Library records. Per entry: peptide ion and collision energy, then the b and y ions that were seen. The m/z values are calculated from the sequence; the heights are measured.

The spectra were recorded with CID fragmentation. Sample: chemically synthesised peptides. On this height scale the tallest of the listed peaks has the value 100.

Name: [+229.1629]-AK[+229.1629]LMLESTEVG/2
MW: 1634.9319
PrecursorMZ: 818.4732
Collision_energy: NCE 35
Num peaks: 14
508.341 6 b5++
572.862 21 b6++
616.378 8 b7++
658.465 9 b2
666.902 18 b8++
731.423 100 b9++
771.549 5 b3
780.957 61 b10++
902.590 3 b4
1015.674 3 b5
1144.716 5 b6
1231.748 2 b7
1332.796 1 b8
1461.839 2 b9

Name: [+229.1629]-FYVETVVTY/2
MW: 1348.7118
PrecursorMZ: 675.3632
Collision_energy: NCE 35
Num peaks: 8
283.129 50 y2
382.197 14 y3
582.313 4 y5
639.370 7 b3
768.413 4 b4
869.461 7 b5
968.529 54 b6
1067.597 100 b7

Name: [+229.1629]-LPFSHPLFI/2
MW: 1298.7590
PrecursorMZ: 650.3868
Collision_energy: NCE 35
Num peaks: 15
279.170 7 y2
343.254 6 b1
392.254 6 y3
406.237 25 b5++
440.307 1 b2
454.763 10 b6++
479.263 1 y8++
489.307 24 y4
511.305 79 b7++
584.839 100 b8++
587.375 3 b3
626.366 1 y5
674.407 11 b4
811.466 60 b5
957.519 5 y8

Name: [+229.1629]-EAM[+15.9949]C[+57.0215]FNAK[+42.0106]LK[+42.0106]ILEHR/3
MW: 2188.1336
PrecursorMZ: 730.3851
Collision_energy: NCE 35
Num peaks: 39
221.114 1 y3++
277.656 2 y4++
312.178 80 y2
334.198 1 y5++
359.213 7 b1
419.251 12 y6++
430.250 13 b2
441.220 64 y3
475.793 12 y7++
554.305 91 y4
560.846 32 y8++
577.285 13 b3
596.364 56 y9++
620.289 22 b8++
653.385 32 y10++
667.389 87 y5
676.831 31 b9++
737.316 23 b4
761.883 85 b10++
806.935 5 y12++
818.425 20 b11++
837.494 100 y6
874.967 5 b12++
880.453 5 y13++
884.384 22 b5
915.971 20 y14++
939.489 6 b13++
950.578 88 y7
998.427 30 b6
1008.018 54 b14++
1069.464 34 b7
1120.684 32 y8
1191.721 14 y9
1239.570 24 b8
1305.764 24 y10
1352.654 24 b9
1522.760 4 b10
1635.844 2 b11
1877.970 2 b13

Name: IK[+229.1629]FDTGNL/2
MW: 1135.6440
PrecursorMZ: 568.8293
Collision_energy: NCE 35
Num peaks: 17
246.145 5 y2
303.166 4 y3
367.226 5 b4++
404.214 10 y4
417.750 6 b5++
446.260 15 b6++
471.349 31 b2
503.282 100 b7++
512.287 47 y7++
519.241 7 y5
618.418 8 b3
666.309 23 y6
733.445 22 b4
834.492 14 b5
891.514 13 b6
1005.557 1 b7
1023.567 1 y7

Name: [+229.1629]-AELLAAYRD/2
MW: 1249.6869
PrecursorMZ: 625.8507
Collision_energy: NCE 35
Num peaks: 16
290.146 2 y2
301.207 14 b1
430.250 40 b2
453.209 6 y3
475.751 2 y8++
524.246 13 y4
543.334 35 b3
559.332 100 b8++
595.283 81 y5
656.418 46 b4
708.367 18 y6
727.455 58 b5
798.492 73 b6
821.452 33 y7
950.494 20 y8
961.556 18 b7